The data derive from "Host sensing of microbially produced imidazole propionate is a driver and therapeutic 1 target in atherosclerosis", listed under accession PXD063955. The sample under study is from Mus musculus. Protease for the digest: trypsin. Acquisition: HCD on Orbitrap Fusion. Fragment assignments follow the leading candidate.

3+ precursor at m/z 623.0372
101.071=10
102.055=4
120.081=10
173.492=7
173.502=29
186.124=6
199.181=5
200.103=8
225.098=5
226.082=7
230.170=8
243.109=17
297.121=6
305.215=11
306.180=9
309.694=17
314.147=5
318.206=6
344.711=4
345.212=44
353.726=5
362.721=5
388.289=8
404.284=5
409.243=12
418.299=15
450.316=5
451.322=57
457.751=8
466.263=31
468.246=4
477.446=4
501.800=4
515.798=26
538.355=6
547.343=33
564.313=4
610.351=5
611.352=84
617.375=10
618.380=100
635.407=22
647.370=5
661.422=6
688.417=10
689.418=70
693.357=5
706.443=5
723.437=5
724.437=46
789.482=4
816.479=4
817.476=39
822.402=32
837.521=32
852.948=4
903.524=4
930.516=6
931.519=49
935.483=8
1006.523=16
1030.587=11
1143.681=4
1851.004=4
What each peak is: {"451.322": "y1", "611.352": "y2", "306.180": "y2++", "724.437": "y3", "362.721": "y3++", "837.521": "y4", "418.299": "b1", "547.343": "b2", "618.380": "b3", "689.418": "b4", "817.476": "b5", "931.519": "b6", "1030.587": "b7", "1143.681": "b8", "661.422": "a4", "789.482": "a5", "903.524": "a6", "200.103": "AQ internal", "243.109": "QN internal", "314.147": "AQN internal", "101.071": "immonium Q", "102.055": "immonium E", "305.215": "cleaved tag"}
Interpretation: [TMTpro]-LEAAQNVLLC[Carbamidomethyl]K[TMTpro]
Reliability: 99%
Next best: none
Mods: a TMTpro tag on the N-terminus, carbamidomethylation on C10 and a TMTpro tag on K11; Elemental formula: C70[13C]14H145N17[15N]4O23S; Monoisotopic mass: 1866.0894 Da; Backbone bonds with an ion: 10 of 10; Protein match: Mediator of RNA polymerase II transcription subunit 17 (Med17, Q8VCD5); Protein positions: 293-303; Taxon: Mus musculus; Order not shown by the fragments: none